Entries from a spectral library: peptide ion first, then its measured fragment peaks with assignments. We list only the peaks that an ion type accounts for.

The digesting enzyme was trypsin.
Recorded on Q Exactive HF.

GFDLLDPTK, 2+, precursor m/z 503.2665
<pre>
120.081 = 100% (imm(F))
129.102 = 10% (y1-18)
130.087 = 7% (y1-17)
147.113 = 10% (y1)
171.114 = 7% (PT-28 internal)
177.102 = 53% (a2)
199.108 = 11% (PT internal)
201.123 = 13% (DL-28 internal)
205.097 = 11% (b2)
229.119 = 7% (DL internal)
235.107 = 5% (FD-28 internal)
248.160 = 11% (y2)
263.104 = 5% (FD internal)
320.124 = 8% (b3)
327.204 = 6% (y3-18)
345.213 = 46% (y3)
460.242 = 7% (y4)
801.439 = 5% (y7)
</pre>
Confidence: 0.99

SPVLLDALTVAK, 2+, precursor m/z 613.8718
<pre>
129.102 = 22% (y1-18)
147.112 = 20% (y1)
157.098 = 98% (a2)
169.133 = 62% (PV-28 internal)
185.092 = 100% (b2)
197.128 = 39% (PV internal)
201.122 = 21% (y2-17)
218.148 = 24% (y2)
284.161 = 77% (b3)
300.155 = 21% (LDA internal)
310.212 = 20% (PVL internal)
317.217 = 25% (y3)
342.201 = 30% (LLD internal)
418.263 = 34% (y4)
717.410 = 22% (y7)
943.577 = 32% (y9)
</pre>
Confidence: 0.99

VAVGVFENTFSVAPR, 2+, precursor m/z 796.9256
<pre>
120.081 = 75% (imm(F))
129.102 = 42% (VG-28 internal)
143.118 = 59% (a2)
157.097 = 13% (VG internal)
171.112 = 99% (b2)
175.118 = 22% (y1)
228.134 = 39% (AVG internal)
255.145 = 24% (y2-17)
256.165 = 38% (VGV internal)
272.172 = 50% (y2)
277.117 = 22% (FE internal)
299.207 = 43% (a4)
326.179 = 21% (y3-17)
327.201 = 79% (b4)
343.207 = 38% (y3)
442.273 = 13% (y4)
529.309 = 31% (y5)
676.374 = 30% (y6)
777.425 = 26% (y7)
891.471 = 47% (y8)
1020.507 = 44% (y9)
1150.542 = 16% (y10-17)
1167.581 = 100% (y10)
1266.647 = 17% (y11)
1323.668 = 48% (y12)
</pre>
Confidence: 0.99

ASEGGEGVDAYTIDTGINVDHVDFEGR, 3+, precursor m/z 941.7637
<pre>
120.081 = 23% (imm(F))
131.082 = 9% (a2)
136.076 = 100% (imm(Y))
159.076 = 19% (b2)
169.061 = 10% (EG-18 internal)
175.119 = 12% (y1)
187.071 = 33% (EG internal)
199.071 = 17% (SE-18 internal)
217.081 = 11% (SE internal)
229.119 = 13% (ID internal)
232.140 = 30% (y2)
237.124 = 19% (YT-28 internal)
244.092 = 25% (EGG internal)
247.108 = 11% (YT-18 internal)
256.093 = 11% (SEG-18 internal)
265.119 = 15% (YT internal)
270.109 = 15% (b3-18)
272.124 = 14% (GVD internal)
274.104 = 15% (SEG internal)
277.118 = 10% (FE internal)
286.141 = 8% (EGV internal)
350.136 = 11% (DAY internal)
361.183 = 11% (y3)
384.152 = 8% (b5-18)
451.184 = 13% (DAYT internal)
508.253 = 45% (y4)
623.277 = 36% (y5)
722.341 = 20% (y6)
729.845 = 8% (y13^2)
859.409 = 65% (y7)
974.431 = 29% (y8)
1073.502 = 11% (y9)
1187.539 = 32% (y10)
1300.608 = 9% (y11)
1357.639 = 19% (y12)
1458.677 = 17% (y13)
1573.694 = 17% (y14)
</pre>
Confidence: 0.99